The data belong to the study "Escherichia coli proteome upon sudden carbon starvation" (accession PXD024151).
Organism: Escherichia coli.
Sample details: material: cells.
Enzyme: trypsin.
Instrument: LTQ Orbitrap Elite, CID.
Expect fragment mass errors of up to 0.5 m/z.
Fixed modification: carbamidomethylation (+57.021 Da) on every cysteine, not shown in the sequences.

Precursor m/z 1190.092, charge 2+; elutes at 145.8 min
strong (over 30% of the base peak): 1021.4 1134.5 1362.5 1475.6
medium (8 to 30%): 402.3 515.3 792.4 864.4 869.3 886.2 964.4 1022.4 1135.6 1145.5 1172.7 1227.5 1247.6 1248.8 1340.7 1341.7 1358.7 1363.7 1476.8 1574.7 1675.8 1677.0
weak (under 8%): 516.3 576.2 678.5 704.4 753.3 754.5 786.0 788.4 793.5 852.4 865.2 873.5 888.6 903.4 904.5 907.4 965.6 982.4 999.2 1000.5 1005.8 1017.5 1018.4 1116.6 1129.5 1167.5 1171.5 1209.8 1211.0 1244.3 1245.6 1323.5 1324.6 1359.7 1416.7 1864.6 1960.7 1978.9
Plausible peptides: {"NTMDNGATVLDILGGDNYLGLGR": "99%"}
Mods: none | Theoretical neutral mass: 2378.1536 Da | Share of listed intensity explained: 72% | Cleavages seen: 14 of 22 | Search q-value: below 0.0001 | Protein match: Phosphoglycerol transferase I (mdoB, Q8XB59) | Protein positions: 433-455 | Protein's organism: Escherichia coli | Observed mass: 2378.169 Da | Residues whose order the peaks leave open: N1-N5, G6-A7, G20-R23
Fragment assignments:
402.3	y4
515.3	y5
516.3	y5 isotope
576.2	b5
678.5	y6
792.4	y7
793.5	y7 isotope
886.2	b9-H2O
907.4	y8
964.4	y9
965.6	y9 isotope
1017.5	b10
1018.4	b10 isotope
1021.4	y10
1022.4	y10 isotope
1116.6	y11-H2O
1134.5	y11
1135.6	y11 isotope
1227.5	b12-H2O
1245.6	b12
1247.6	y12
1248.8	y12 isotope
1340.7	b13-H2O
1341.7	b13-H2O isotope
1358.7	b13
1359.7	b13 isotope
1362.5	y13
1363.7	y13 isotope
1475.6	y14
1574.7	y15
1675.8	y16
1677.0	y16 isotope